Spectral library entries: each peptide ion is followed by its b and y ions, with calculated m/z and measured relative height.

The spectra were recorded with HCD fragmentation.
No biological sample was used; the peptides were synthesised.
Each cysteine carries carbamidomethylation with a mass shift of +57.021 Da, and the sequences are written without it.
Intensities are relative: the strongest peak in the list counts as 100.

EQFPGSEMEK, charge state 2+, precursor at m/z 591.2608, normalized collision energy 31
924.4131 ... 29 "y8"
777.3447 ... 100 "y7"
680.2920 ... 19 "y6"
623.2705 ... 5 "y5"
536.2385 ... 2 "y4"
462.7102 ... 8 "y8^2"
407.1959 ... 5 "y3"
405.1768 ... 3 "b3"
389.1760 ... 45 "y7^2"
276.1554 ... 4 "y2"
258.1085 ... 30 "b2"
147.1128 ... 5 "y1"

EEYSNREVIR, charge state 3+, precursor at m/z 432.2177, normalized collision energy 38
583.3016 ... 9 "y9^2"
518.7803 ... 63 "y8^2"
516.3140 ... 13 "y4"
437.2487 ... 100 "y7^2"
393.7327 ... 23 "y6^2"
387.2714 ... 11 "y3"
336.7112 ... 5 "y5^2"
288.2030 ... 10 "y2"
175.1190 ... 51 "y1"

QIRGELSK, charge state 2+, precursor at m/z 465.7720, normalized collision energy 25
784.4312 ... 100 "b7"
697.3992 ... 87 "b6"
584.3151 ... 51 "b5"
392.7192 ... 10 "b7^2"
347.2289 ... 26 "y3"
234.1448 ... 61 "y2"
147.1128 ... 95 "y1"